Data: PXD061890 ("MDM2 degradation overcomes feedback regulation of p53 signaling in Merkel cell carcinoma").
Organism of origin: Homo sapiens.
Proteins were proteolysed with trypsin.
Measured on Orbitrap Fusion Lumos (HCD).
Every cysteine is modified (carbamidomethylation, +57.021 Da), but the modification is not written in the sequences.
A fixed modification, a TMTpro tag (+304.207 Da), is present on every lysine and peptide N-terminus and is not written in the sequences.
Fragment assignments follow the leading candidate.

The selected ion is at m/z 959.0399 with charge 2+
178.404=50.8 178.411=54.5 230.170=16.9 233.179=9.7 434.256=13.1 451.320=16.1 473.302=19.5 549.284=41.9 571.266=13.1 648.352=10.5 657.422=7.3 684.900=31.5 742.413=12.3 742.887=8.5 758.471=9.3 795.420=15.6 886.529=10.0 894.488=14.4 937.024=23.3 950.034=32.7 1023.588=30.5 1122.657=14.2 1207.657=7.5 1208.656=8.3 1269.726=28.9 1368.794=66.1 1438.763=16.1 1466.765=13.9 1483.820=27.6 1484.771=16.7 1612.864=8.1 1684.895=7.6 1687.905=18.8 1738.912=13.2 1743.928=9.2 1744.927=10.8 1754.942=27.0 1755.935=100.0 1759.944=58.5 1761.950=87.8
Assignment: unknown